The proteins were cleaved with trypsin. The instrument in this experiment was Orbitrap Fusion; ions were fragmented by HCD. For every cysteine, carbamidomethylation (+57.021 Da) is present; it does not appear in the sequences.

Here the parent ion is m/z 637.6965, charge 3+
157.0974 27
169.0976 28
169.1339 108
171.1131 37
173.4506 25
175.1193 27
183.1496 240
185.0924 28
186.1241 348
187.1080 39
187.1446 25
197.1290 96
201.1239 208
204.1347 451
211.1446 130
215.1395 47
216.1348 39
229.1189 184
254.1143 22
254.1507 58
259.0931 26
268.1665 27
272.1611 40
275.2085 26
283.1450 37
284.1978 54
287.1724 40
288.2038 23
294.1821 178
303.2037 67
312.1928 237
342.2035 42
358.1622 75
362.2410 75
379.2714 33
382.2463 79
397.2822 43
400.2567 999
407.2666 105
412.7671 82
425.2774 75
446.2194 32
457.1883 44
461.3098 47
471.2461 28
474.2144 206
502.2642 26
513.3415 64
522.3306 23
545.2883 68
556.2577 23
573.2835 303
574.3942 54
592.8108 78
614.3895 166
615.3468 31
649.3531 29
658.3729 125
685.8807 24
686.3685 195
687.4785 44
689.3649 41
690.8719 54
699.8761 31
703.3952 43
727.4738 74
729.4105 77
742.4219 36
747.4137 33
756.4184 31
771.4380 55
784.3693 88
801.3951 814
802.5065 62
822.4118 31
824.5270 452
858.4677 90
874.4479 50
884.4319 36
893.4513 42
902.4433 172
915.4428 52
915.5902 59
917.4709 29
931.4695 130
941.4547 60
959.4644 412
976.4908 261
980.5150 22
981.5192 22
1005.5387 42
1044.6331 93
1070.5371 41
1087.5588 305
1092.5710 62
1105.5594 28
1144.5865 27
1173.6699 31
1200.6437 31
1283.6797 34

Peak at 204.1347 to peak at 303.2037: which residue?
The peaks are 99.0690 apart, matching valine (V) with residue mass 99.0684.

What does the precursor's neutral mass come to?
Neutral mass: 1910.068 Da; formula: (m/z − 1.00728) × 3.

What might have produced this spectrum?
RGMEVIDTGKPITIPVGK
Assignment confidence: confident, 99%

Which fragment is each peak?
157.0974 (internal-VG); 169.1339 (internal-PV-CO); 183.1496 (internal-PI-CO); 186.1241 (y_2-H2O); 187.1080 (y_2-NH3); 187.1446 (internal-IT-CO); 197.1290 (internal-PV); 201.1239 (internal-EV-CO); 204.1347 (y_2); 211.1446 (internal-PI); 215.1395 (internal-IT); 229.1189 (internal-EV); 254.1507 (internal-PVG); 287.1724 (internal-TGK); 294.1821 (internal-PIT-H2O); 303.2037 (y_3); 312.1928 (internal-PIT); 342.2035 (internal-EVI); 382.2463 (y_4-H2O); 400.2567 (y_4); 412.7671 (y_8++); 425.2774 (internal-PITI); 446.2194 (a_4); 457.1883 (b_4-NH3); 474.2144 (b_4); 513.3415 (y_5); 522.3306 (internal-PITIP); 545.2883 (a_5); 556.2577 (b_5-NH3); 573.2835 (b_5); 592.8108 (b_11++); 614.3895 (y_6); 649.3531 (b_12++); 658.3729 (a_6); 686.3685 (b_6); 690.8719 (b_13-H2O++); 699.8761 (b_13++); 727.4738 (y_7); 747.4137 (b_14-H2O++); 756.4184 (b_14++); 784.3693 (b_7-NH3); 801.3951 (b_7); 824.5270 (y_8); 874.4479 (a_8); 884.4319 (b_8-H2O); 902.4433 (b_8); 931.4695 (a_9); 941.4547 (b_9-H2O); 959.4644 (b_9); 1070.5371 (b_10-NH3); 1087.5588 (b_10)

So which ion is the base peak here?
The ion observed at m/z 400.2567 is y_4. It represents the last 4 residues (PVGK), charge 1+.

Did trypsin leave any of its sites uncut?
1, namely after R1.

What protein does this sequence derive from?
ATP synthase subunit beta (atpD, Q8RGE2), residues 64 to 81.

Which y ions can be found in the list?
y2, y3, y4, y5, y6, y7 and y8.